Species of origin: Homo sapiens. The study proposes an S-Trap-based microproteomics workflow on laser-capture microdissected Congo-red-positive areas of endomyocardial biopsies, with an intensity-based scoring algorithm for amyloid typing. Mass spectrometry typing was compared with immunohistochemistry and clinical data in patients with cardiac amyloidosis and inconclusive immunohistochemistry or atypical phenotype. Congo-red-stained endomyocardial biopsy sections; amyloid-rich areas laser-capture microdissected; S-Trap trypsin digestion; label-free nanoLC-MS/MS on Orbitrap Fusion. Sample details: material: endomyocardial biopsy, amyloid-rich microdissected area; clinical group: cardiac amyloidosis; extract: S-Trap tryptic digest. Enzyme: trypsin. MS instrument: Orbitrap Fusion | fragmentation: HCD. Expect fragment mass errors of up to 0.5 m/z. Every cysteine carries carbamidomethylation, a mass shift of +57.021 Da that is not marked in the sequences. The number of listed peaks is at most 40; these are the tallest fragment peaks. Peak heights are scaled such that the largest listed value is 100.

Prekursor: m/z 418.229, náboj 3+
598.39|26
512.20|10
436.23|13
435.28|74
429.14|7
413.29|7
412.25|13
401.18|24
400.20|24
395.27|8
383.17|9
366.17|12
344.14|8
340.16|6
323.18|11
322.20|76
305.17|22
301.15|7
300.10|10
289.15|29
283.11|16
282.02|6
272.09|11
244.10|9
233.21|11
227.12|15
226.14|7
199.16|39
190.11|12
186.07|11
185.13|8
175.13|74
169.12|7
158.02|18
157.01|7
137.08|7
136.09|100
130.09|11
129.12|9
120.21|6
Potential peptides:
1. LIQGNEYIFR (high, 99%)
Mods: none
Share of listed intensity explained: 60%
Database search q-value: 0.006
Taxon: Homo sapiens
Measured neutral mass: 1251.665 Da
Residues the ladder does not order: Q3-G4, N5-E6
Fragment ions:
175.13: y(1)
322.20: y(2)
435.28: y(3)
598.39: y(4)
227.12: b(2)
412.25: b(4)
305.17: y(2)-NH3
395.27: b(4)-NH3
199.16: a(2)
120.21: F immonium
136.09: Y immonium
436.23: y(3) M+1